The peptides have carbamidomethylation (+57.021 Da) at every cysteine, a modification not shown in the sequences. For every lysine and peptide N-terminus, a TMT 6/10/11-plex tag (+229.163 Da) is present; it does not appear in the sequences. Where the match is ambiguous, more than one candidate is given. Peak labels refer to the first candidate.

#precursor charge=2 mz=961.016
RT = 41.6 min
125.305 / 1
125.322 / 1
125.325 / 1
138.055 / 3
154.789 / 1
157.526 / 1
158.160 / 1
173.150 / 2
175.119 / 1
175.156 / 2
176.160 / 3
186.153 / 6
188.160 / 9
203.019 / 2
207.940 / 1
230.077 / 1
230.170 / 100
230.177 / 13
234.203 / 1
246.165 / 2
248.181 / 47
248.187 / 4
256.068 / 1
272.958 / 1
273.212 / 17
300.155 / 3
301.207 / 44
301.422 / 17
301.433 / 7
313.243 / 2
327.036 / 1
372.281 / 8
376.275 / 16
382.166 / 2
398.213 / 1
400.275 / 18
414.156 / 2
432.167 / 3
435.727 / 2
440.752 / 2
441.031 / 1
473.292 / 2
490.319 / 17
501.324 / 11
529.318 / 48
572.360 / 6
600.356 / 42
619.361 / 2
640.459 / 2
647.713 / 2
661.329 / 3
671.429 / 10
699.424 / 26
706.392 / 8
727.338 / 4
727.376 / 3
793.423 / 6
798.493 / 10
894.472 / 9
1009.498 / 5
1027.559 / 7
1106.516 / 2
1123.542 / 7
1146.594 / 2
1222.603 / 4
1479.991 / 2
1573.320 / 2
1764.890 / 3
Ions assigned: 230.077 int(ND) | 230.170 whole tag | 273.212 a1 | 300.155 int(VEA) | 301.207 b1 | 372.281 a2 | 376.275 y1 | 400.275 b2 | 473.292 y2-NH3 | 490.319 y2 | 501.324 a3 | 529.318 b3 | 572.360 a4 | 600.356 b4 | 619.361 y3 | 671.429 a5 | 699.424 b5 | 706.392 y4 | 793.423 y5 | 798.493 b6 | 894.472 y6 | 1009.498 y7 | 1027.559 b8 | 1106.516 y8-NH3 | 1123.542 y8 | 1222.603 y9
Candidate peptides:
* AVEAVVNDTSSENK (99%)
Modifications: only the fixed ones
Chemical formula: C75[13C]8H139N19[15N]2O30
Intensity explained: 72%
Cleavages seen: 13 of 13
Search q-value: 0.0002
Observed mass: 1920.017 Da
Residues whose order the peaks leave open: none

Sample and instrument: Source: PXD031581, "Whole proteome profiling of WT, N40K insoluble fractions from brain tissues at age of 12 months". The sample was prepared from Mus musculus. Digestion of the proteins employed trypsin. MS instrument: Q Exactive HF | fragmentation: HCD.